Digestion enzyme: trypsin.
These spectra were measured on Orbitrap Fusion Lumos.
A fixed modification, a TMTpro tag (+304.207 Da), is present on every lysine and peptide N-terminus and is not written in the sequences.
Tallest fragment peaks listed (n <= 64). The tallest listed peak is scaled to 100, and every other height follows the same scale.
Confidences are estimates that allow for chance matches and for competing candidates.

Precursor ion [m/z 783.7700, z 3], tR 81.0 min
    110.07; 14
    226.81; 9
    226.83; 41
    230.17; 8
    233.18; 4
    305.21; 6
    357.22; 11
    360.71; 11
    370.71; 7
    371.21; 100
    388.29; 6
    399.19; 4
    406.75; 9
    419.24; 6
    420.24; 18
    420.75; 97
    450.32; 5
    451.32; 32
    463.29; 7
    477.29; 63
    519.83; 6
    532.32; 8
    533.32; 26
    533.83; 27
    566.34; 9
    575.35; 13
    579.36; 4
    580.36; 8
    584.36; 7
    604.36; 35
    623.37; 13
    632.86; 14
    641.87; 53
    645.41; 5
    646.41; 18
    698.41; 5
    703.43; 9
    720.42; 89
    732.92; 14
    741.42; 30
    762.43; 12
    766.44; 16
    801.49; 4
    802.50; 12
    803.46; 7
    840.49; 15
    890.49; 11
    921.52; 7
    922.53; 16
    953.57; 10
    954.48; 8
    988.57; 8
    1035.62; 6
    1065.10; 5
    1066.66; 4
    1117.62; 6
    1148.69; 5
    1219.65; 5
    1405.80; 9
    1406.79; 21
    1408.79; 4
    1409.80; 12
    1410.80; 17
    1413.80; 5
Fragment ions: 110.07: immonium H; 305.21: tag ion; 360.71: y4++; 371.21: b4++; 420.75: b5++; 451.32: y1+; 477.29: b6++; 533.32: b2+; 533.83: b7++; 566.34: y2+; 575.35: b8-H2O++; 584.36: b8++; 604.36: b3+; 623.37: y3+; 632.86: b9-H2O++; 641.87: b9++; 698.41: b10++; 720.42: y4+; 732.92: b11-H2O++; 741.42: b4+; 762.43: parent-CH4SO+++; 803.46: y5-CH4SO+; 840.49: b5+; 890.49: y6-CH4SO+; 953.57: b6+; 954.48: y6+; 1066.66: b7+; 1219.65: y9-CH4SO+
ID: LDAHVLITDLSM(+15.99)PGDK
Probability correct: 0.98
PTMs: oxidation on M12
Error: -1.1 ppm
Intensity explained: 68%
Cleavages seen: 13 of 15
Precursor neutral mass: 2348.288 Da
Order taken from the database: L1-D2, S11-M12
Looks chimeric with: DLIGVWEK (2+, m/z 784.47): 580.36: y2+; 646.41: b3+; 703.43: b4+; 766.44: y3+; 802.50: b5+; 922.53: y5+; 988.57: b6+; 1035.62: y6+; 1117.62: b7+; 1148.69: y7+